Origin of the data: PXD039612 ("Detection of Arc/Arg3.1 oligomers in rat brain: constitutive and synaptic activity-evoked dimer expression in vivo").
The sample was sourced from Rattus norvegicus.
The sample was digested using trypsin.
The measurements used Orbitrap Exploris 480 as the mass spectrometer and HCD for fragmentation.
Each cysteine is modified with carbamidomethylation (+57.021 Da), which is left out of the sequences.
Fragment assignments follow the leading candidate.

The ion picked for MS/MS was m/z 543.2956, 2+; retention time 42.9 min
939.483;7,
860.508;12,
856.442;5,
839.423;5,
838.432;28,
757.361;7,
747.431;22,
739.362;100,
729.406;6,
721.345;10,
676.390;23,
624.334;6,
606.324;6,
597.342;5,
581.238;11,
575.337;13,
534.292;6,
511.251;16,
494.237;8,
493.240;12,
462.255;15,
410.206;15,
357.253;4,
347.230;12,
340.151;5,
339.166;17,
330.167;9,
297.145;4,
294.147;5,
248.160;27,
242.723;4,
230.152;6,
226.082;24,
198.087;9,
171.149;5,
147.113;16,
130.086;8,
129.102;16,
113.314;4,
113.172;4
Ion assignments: b7 (739.362), b8 (838.432), y2 (248.160), b2 (226.082), y6 (676.390), y7 (747.431), b3 (339.166), b5 (511.251), y1 (147.113), y1-H2O (129.102), y4 (462.255), b4 (410.206), y5 (575.337), b5-H2O (493.240), y8 (860.508), y3 (347.230), b7-H2O (721.345), int(TLD) (330.167), a2 (198.087), y1-NH3 (130.086), b9 (939.483), b6 (624.334), y2-H2O (230.152), prec-H2O++ (534.292), b6-H2O (606.324), y7-H2O (729.406)
Proposed sequence: QD[Dehydrated]LATLDVTK
Match probability: 85%
Other candidates: none
Modified residues: dehydration on D2
Calculated mass: 1084.5764 Da
Error: +0.2 ppm
Intensity explained: 85%
Bonds covered: 8 of 9
Observed mass: 1084.577 Da
Residues whose order the peaks leave open: Q1-D2